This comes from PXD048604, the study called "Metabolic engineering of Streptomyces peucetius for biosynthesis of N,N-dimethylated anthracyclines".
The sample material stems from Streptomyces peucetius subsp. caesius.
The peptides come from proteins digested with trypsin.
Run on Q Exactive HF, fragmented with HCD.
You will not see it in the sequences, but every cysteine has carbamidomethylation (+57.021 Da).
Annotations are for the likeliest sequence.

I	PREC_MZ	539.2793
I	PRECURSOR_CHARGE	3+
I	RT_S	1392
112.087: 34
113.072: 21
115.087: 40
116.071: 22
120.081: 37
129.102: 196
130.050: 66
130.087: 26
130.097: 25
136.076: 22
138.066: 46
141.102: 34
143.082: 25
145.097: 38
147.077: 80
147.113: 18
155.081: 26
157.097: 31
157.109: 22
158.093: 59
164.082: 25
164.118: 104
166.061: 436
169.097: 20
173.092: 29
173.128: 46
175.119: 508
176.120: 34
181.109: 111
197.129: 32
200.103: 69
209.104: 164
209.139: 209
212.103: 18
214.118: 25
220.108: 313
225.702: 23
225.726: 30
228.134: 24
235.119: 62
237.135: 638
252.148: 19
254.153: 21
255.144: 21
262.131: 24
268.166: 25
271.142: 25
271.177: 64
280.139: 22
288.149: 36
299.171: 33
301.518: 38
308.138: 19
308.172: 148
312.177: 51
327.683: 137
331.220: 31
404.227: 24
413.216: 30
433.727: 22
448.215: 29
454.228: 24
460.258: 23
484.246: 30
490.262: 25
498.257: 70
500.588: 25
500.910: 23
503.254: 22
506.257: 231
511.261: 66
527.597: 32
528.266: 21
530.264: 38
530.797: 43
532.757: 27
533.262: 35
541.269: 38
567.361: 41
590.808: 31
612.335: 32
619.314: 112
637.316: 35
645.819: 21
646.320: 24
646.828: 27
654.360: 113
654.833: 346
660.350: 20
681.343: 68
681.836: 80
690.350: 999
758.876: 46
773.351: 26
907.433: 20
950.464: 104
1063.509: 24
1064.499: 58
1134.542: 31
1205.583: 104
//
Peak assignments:
ion	m/z
y1+ +R	175.119
y2+ +H	312.177
y3+ +W	498.257
y4+ +R	654.360
y4++	327.683
y7++ +PTD	484.246
y8++ +N	541.269
y9++ +V	590.808
y10++ +G	619.314
y11++ +A	654.833
y12++ +A	690.350
y13++ +H	758.876
y13+++	506.257
b2+ +VH	237.135
b3+ +A	308.172
y1-H2O+	157.109
y1-NH3+	158.093
y7-NH3+	950.464
y8-NH3+	1064.499
y8-NH3++	532.757
y11-NH3++	646.320
y12-H2O++	681.343
y12-NH3++	681.836
a2+	209.139
internal AA-CO	115.087
internal GV-CO	129.102
internal AA	143.082
internal GV	157.097
internal HA-CO	181.109
internal AAG	200.103
internal HA	209.104
internal NP	212.103
internal VN	214.118
internal AGV	228.134
internal GVN	271.142
internal HAA	280.139
internal AAGV	299.171
Imm-R-NH3	112.087
y8-NH3++ 13C	533.262
Peptide: VHAAGVNPTDRWHR [firm]
Molecular formula: C70H106N26O19 | Mass error: +2.0 ppm | Intensity explained: 65% | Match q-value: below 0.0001 | Precursor neutral mass: 1614.816 Da